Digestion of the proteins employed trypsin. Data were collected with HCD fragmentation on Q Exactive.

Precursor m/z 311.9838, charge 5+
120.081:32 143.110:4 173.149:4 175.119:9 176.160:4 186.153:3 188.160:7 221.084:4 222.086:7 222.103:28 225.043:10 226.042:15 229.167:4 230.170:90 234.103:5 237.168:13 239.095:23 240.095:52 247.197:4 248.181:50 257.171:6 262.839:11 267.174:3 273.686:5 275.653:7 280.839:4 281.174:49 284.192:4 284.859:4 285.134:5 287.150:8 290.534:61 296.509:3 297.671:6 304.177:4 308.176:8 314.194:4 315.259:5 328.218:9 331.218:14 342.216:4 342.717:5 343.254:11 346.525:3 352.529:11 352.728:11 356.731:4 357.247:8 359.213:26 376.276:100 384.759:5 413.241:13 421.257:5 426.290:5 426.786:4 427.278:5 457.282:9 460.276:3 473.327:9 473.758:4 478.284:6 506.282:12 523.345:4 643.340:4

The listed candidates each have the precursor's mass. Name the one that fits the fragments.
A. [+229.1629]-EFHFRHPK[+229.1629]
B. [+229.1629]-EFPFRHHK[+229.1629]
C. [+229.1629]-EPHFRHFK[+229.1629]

The peptide is [+229.1629]-EFHFRHPK[+229.1629] (A). The b and y ions that match come to 8 for A, 4 for B and 3 for C.

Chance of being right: 0.99
Identified fragments:
376.276 y1
473.327 y2
237.168 y2^2+
457.282 y5^2+
359.213 b1
506.282 b2
643.340 b3
473.758 b5^2+
331.218 a1
478.284 a2
120.081 F immonium
230.170 whole tag